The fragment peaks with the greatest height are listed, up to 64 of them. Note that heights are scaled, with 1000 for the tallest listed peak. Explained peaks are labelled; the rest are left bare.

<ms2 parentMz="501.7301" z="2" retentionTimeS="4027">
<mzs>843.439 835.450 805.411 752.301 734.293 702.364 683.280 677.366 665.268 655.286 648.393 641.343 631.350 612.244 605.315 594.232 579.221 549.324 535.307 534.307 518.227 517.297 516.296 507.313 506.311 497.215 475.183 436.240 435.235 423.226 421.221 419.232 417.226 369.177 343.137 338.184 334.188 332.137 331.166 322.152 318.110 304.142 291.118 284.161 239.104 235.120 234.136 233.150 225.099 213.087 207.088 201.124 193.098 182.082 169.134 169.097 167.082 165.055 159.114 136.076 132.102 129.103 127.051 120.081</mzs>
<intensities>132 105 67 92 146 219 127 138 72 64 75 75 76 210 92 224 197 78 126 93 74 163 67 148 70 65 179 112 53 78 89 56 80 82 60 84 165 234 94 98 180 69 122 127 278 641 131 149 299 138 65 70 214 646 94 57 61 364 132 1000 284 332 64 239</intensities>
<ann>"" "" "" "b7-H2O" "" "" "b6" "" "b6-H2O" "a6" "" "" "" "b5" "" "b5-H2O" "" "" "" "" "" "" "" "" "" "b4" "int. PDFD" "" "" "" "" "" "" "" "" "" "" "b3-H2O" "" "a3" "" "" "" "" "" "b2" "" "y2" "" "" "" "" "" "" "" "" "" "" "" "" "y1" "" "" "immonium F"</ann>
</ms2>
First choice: HPDFDASTL
Assignment confidence: near certain
Mods: none; Intensity explained: 26%; Cleavages seen: 6 of 8; Protein match: DNA mismatch repair protein Msh6 (MSH6, P52701); Neutral mass: 1001.446 Da

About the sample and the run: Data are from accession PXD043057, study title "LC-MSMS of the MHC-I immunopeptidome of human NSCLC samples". Sample source (organism): Homo sapiens. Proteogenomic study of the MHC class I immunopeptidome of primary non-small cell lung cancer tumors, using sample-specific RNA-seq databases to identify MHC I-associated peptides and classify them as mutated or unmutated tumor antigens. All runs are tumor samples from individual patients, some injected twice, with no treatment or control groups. Sample details: material: lung tumor tissue; clinical group: non-small cell lung carcinoma; extract: MHC class I immunoprecipitation (W6/32), eluted peptides. These are peptides measured without any protease digest. Instrument for these spectra: orbitrap.